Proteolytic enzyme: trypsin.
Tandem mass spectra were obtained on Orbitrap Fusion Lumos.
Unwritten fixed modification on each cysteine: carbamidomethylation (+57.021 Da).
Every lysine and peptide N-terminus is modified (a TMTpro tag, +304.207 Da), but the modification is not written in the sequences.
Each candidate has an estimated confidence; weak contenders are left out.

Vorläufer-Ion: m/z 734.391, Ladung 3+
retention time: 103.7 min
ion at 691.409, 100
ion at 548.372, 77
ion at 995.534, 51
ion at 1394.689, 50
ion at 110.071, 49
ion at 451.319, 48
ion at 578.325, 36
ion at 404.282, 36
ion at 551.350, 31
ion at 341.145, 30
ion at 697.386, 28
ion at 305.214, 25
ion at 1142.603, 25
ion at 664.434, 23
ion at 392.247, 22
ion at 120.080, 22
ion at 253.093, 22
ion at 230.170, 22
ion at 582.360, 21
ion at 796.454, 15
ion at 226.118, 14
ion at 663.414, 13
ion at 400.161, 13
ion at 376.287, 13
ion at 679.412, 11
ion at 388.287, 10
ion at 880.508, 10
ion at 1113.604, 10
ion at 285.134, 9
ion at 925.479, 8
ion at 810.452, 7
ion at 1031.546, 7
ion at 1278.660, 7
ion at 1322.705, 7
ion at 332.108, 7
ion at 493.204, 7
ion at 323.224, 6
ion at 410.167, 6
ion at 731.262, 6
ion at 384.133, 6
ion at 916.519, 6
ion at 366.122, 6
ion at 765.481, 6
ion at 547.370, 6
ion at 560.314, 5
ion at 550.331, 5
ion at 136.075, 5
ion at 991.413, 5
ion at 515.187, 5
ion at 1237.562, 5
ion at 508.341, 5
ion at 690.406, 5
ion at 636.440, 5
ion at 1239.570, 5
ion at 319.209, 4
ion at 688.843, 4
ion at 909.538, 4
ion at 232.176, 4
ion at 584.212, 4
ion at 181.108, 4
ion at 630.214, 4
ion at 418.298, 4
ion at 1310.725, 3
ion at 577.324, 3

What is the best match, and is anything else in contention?
SWLPQDCTLVDMK
Conf.: high
Close rivals: nothing close

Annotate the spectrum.
m/z 691.409: b3
m/z 451.319: y1
m/z 578.325: b2
m/z 341.145: internal-PQD
m/z 697.386: y3
m/z 305.214: tag ion
m/z 392.247: b1
m/z 582.360: y2
m/z 796.454: y4
m/z 663.414: a3
m/z 1031.546: b6
m/z 916.519: b5
m/z 560.314: b2-H2O
m/z 550.331: a2
m/z 909.538: y5
Probable co-eluting peptide: VFITDDFHDMMPK, 3+, precursor 735.38. Ions: y2 548.372, b2 551.350, b3 664.434, y3 679.412, b4 765.481, y4 810.452, b5 880.508, y5 925.479, b6 995.534, b7 1142.603, b9 1394.689